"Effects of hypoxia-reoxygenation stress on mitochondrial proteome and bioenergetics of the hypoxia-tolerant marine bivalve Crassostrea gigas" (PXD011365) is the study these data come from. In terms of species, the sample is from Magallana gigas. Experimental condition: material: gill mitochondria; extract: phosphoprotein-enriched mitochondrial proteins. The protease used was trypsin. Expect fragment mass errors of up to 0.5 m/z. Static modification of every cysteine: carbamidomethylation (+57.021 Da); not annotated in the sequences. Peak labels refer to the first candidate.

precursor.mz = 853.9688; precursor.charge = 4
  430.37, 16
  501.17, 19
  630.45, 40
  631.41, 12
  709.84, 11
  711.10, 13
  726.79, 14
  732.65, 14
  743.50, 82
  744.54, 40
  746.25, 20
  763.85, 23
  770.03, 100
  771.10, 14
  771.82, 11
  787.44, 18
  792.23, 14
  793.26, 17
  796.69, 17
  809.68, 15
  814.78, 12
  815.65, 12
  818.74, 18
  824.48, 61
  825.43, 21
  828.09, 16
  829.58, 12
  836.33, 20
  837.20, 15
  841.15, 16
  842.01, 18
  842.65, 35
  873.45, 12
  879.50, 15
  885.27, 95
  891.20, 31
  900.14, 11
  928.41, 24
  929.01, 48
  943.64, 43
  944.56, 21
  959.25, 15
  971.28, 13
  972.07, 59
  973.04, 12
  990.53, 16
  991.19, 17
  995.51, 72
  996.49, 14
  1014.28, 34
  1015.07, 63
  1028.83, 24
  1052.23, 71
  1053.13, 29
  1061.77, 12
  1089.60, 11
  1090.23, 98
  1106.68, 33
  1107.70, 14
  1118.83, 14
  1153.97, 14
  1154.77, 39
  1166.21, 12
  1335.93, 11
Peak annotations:
430.37: y4
630.45: y6
743.50: y7
943.64: y9
1106.68: y10
796.69: y21+++
1118.83: b19++
746.25: b19+++
770.03: b20+++
1335.93: b23++
891.20: b23+++
995.51: b26+++
1052.23: y28+++ or b28+++
631.41: y6 iso1
744.54: y7 iso1
944.56: y9 iso1
1107.70: y10 iso1
Candidate sequences:
1) MKDVLQITPHEIKDTLIEMAYSLIEAGLIK [almost certain, 99%]
Theoretical neutral mass: 3411.8397 Da
Explained intensity: 36%
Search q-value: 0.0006